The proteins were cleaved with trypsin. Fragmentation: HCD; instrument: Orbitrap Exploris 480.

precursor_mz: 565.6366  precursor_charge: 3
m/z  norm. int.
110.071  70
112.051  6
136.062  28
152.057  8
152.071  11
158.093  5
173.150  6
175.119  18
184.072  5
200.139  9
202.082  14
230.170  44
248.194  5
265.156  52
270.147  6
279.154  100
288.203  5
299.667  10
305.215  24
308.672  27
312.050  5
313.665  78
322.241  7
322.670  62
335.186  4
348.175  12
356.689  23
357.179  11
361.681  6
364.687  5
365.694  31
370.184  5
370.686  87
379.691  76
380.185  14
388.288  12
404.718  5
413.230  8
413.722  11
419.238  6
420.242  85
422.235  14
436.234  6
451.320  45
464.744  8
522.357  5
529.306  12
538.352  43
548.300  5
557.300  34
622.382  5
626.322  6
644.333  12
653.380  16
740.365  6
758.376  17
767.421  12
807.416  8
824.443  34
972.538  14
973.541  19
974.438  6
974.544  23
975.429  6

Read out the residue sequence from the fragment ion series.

Precursor: m/z 565.6366; charge: 3+; neutral mass: 1693.888 Da.

y ladder as read from the C-terminus, with water plus a proton (19.018) as the base:
y1 451.320: +432.302 = K(+304.21)
y2 538.352: +87.032 = S
y3 653.380: +115.028 = D
y4 767.421: +114.041 = N
y5 824.443: +57.022 = G
Beyond the last y ion, up to the whole peptide (MH+): 870.45 = a gap, not read here

b series from the N-terminal end, starting value H+ (1.007):
b1 420.242: +419.235 = D with the terminal +304.21
b2 557.300: +137.058 = H
b3 644.333: +87.033 = S
b4 758.376: +114.043 = N

Across the two ladders, b 758.376 to the complement of y 824.443: 113.08 = L/I

The matching sequence is (tmtpro)-DHSNIGNDSK(tmtpro), which has a calculated mass of 1693.888 Da. The ladders do not distinguish L from I.

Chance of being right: 99%
Fragment assignments:
  110.071 immonium H
  184.072 internal-SN-H2O
  202.082 internal-SN
  270.147 b2-H2O++
  279.154 b2++
  305.215 intact tag
  313.665 b3-H2O++
  322.670 b3++
  370.686 b4-H2O++
  379.691 b4++
  420.242 b1
  436.234 b5++
  451.320 y1
  464.744 b6++
  529.306 a2
  538.352 y2
  557.300 b2
  626.322 b3-H2O
  644.333 b3
  653.380 y3
  740.365 b4-H2O
  758.376 b4
  767.421 y4
  807.416 y5-NH3
  824.443 y5